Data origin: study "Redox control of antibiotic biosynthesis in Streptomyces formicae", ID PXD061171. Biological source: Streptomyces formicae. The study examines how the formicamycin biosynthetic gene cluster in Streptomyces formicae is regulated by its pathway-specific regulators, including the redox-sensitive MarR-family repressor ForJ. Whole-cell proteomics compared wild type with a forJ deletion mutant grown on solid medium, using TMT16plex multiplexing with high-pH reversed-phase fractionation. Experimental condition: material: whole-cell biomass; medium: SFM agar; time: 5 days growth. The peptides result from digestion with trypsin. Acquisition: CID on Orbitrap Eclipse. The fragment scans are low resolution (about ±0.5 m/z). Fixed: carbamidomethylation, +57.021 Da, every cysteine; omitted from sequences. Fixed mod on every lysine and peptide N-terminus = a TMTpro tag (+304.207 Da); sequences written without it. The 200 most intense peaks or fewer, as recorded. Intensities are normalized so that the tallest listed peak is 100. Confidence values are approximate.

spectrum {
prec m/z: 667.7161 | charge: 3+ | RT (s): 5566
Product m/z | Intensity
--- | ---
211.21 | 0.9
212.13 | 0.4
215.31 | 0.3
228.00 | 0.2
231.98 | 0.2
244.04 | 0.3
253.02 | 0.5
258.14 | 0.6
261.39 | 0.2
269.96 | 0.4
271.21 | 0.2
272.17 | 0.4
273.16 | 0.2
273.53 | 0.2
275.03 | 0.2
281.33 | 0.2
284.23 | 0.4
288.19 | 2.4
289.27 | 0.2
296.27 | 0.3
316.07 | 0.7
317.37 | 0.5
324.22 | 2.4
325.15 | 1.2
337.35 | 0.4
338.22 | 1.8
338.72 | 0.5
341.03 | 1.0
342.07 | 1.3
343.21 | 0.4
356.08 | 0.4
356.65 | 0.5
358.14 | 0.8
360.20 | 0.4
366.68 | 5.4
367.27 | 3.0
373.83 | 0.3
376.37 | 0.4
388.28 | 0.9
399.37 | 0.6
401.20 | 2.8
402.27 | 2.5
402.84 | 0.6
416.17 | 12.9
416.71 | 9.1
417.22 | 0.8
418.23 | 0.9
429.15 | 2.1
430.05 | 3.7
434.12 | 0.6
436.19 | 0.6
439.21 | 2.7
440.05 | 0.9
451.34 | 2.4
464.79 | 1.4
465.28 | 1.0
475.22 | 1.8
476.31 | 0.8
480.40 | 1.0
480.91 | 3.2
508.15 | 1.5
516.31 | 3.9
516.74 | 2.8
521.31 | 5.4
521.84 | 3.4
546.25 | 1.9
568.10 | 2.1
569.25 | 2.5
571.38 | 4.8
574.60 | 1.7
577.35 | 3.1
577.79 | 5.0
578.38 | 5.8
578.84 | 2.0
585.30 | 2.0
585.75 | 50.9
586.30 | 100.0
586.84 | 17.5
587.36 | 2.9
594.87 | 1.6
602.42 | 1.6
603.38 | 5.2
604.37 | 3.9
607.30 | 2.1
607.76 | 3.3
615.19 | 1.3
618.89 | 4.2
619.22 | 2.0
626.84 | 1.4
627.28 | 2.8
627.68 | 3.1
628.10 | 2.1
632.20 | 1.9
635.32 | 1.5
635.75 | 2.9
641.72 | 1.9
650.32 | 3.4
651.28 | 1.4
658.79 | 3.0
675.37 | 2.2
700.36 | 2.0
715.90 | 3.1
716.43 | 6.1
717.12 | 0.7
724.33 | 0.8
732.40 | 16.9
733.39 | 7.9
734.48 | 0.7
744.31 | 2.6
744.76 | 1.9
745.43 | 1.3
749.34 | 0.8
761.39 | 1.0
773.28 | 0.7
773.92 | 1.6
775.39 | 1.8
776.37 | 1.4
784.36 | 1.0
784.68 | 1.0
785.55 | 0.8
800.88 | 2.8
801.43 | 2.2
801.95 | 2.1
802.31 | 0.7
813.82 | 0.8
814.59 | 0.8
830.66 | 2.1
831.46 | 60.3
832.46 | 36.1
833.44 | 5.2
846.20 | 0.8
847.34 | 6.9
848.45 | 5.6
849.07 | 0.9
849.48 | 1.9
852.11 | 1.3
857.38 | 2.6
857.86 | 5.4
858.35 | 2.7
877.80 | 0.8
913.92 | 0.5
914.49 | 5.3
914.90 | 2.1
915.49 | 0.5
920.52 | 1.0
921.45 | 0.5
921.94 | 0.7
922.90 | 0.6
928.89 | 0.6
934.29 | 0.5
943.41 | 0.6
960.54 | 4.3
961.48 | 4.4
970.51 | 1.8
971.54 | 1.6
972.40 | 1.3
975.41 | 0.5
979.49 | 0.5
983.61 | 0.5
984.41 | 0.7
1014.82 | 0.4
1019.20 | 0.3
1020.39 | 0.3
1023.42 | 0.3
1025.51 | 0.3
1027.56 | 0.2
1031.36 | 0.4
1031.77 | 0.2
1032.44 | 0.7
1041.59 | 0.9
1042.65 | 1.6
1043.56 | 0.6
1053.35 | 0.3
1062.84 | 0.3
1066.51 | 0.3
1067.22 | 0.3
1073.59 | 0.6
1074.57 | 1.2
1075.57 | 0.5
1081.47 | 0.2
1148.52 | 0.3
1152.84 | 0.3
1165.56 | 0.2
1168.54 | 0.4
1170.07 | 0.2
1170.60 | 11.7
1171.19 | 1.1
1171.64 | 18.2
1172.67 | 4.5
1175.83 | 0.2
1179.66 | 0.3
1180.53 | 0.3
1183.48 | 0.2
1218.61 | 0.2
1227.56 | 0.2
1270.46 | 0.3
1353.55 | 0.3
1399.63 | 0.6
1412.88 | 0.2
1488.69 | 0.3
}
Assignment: AVAEGVPIIDEPAFLR (0.99)
PTMs: only the fixed ones; Formula: C86[13C]7H150N20[15N]2O26; Calculated mass: 2000.1267 Da; Precursor mass error: -0.1 ppm; Intensity explained: 43%; Cleavages seen: 6 of 15; Precursor neutral mass: 2000.126 Da
Marked peaks:
y2+	288.19
b6++	416.17
y8++	480.91
b8++	521.31
y10++	586.30
y5+	603.38
b4+	675.37
y6+ or b5+	732.40
b6+	831.46
b6+ 13C	832.46
y7+	847.34
y8+	960.54
y10+	1170.60